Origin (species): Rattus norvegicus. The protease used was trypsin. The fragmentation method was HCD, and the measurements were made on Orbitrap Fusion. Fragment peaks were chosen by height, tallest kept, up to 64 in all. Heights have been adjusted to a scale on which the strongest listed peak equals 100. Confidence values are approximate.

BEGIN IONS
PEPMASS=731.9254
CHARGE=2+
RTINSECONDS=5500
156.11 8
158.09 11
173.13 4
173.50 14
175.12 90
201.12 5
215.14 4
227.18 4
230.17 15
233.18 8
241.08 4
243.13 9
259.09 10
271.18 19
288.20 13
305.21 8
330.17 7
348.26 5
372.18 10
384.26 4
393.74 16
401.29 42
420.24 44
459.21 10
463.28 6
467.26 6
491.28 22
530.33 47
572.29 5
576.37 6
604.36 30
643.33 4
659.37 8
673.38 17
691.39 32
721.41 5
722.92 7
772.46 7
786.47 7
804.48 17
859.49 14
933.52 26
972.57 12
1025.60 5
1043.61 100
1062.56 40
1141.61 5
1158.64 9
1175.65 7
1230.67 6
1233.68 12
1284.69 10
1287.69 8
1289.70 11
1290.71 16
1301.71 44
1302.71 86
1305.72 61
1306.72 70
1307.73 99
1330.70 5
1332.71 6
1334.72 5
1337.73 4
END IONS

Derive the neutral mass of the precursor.
Subtract 1.00728 from the m/z and multiply the result by 2: 1461.836 Da.

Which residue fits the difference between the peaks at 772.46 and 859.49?
The gap is 87.03, which matches serine (S), residue mass 87.03.

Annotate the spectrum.
175.12 -> y1; 288.20 -> y2; 401.29 -> y3; 530.33 -> y4; 659.37 -> y5; 772.46 -> y6; 859.49 -> y7; 972.57 -> y8; 1043.61 -> y9; 420.24 -> b1; 491.28 -> b2; 604.36 -> b3; 691.39 -> b4; 804.48 -> b5; 933.52 -> b6; 1062.56 -> b7; 1175.65 -> b8; 158.09 -> y1-NH3; 271.18 -> y2-NH3; 384.26 -> y3-NH3; 1025.60 -> y9-H2O; 673.38 -> b4-H2O; 786.47 -> b5-H2O; 463.28 -> a2; 576.37 -> a3; 722.92 -> parent-H2O²⁺; 173.13 -> int(LS-CO); 201.12 -> int(LS); 215.14 -> int(LE-CO); 227.18 -> int(IL); 241.08 -> int(EE-H2O); 243.13 -> int(LE); 259.09 -> int(EE); 330.17 -> int(SLE); 372.18 -> int(LEE); 459.21 -> int(SLEE); 305.21 -> cleaved tag

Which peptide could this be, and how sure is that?
(+304.21)-DALSLEEILR, 0.99

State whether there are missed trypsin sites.
No missed sites.

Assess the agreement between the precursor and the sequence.
The theoretical value, m/z 731.9255, yields a relative error of -0.1 ppm.

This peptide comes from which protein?
Spire-type actin nucleation factor 1 (Spire1, A0A0G2JZR0), residues 22 to 31 (shared; other genes: 1).